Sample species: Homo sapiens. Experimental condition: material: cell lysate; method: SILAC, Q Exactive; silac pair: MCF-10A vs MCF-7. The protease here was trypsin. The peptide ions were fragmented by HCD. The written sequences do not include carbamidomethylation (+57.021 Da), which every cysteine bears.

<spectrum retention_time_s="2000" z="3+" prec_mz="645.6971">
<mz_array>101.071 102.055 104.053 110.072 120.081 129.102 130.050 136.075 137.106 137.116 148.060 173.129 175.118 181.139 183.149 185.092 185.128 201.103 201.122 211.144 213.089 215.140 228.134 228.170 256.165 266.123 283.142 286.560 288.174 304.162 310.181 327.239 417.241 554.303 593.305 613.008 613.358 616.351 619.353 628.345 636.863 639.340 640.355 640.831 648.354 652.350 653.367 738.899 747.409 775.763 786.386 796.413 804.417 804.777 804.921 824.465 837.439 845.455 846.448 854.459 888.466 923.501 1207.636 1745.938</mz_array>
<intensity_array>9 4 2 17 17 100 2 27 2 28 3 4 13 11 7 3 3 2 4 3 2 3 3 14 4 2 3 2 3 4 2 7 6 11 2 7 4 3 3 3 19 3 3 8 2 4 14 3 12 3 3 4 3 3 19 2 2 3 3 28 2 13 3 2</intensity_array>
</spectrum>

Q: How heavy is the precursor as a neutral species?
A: Taking the proton mass 1.00728 off the m/z and then multiplying by 3 gives 1934.069 Da.

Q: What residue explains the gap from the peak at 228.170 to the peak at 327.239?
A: A gap of 99.069 fits valine (V), residue mass 99.068.

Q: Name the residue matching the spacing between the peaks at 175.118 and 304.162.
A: A gap of 129.044 fits glutamate (E), residue mass 129.043.

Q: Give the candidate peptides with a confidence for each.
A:
1. VKVN(deam)GKTGNLGNVVHIER - 99%

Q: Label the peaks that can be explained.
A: 175.118 is y1 | 304.162 is y2 | 417.241 is y3 | 554.303 is y4 | 653.367 is y5 | 923.501 is y8 | 1207.636 is y11 | 747.409 is y14++ | 804.921 is y15++ | 854.459 is y16++ | 228.170 is b2 | 327.239 is b3 | 738.899 is y14-NH3++ | 796.413 is y15-NH3++ | 845.455 is y16-H2O++ | 211.144 is b2-NH3 | 102.055 is imm(E) | 110.072 is imm(H)

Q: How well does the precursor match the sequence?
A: Calc. m/z 645.6972, error -0.1 ppm.

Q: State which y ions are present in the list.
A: y1, y2, y3, y4, y5, y8, y11, y14, y15 and y16.

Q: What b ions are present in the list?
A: b2 and b3.

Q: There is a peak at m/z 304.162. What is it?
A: The identity of the m/z 304.162 peak is y2: the last 2 residues (ER), charge 1+.